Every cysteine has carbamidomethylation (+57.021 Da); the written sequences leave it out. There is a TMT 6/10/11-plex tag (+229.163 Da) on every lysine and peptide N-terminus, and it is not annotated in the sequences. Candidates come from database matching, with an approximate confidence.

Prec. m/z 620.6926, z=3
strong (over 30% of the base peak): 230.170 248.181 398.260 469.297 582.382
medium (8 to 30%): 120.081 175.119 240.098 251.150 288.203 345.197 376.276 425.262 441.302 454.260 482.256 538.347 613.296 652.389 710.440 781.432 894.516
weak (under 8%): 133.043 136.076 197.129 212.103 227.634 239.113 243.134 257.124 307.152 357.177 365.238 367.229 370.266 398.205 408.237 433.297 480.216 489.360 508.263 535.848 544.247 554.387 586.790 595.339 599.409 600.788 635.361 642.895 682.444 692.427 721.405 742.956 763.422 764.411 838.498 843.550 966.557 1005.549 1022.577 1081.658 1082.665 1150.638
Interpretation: PAALQQQLENIHLR
Match confidence: very high, 99%
Competing matches: nothing close
Modifications: only the fixed ones; Elemental formula: C79[13C]4H139N24[15N]O23; Monoisotopic mass: 1859.0580 Da; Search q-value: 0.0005; Protein match: COMM domain-containing protein 10 (COMMD10, Q9Y6G5); Protein positions: 89-102; Organism: Homo sapiens; Measured neutral mass: 1859.056 Da; Order taken from the database: P1-A2
Ion assignments: 469.297: b3, 582.382: b4, 230.170: cleaved tag, 398.260: b2, 710.440: b5, 781.432: y6, 175.119: y1, 894.516: y7, 652.389: y5, 425.262: y3, 441.302: a3, 288.203: y2, 251.150: int. IH, 538.347: y4, 838.498: b6, 1022.577: y8, 1005.549: y8-17, 370.266: a2, 554.387: a4, 408.237: y3-17, 682.444: a5, 1150.638: y9, 243.134: int. LE, 764.411: y6-17, 635.361: y5-17, 257.124: int. QQ, 692.427: b5-18, 966.557: b7, 357.177: int. LEN, 763.422: y6-18

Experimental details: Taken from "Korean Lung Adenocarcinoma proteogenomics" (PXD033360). The origin of the sample is Homo sapiens. The proteins had been digested by trypsin. Peptides were fragmented with HCD and the spectra were recorded on Q Exactive.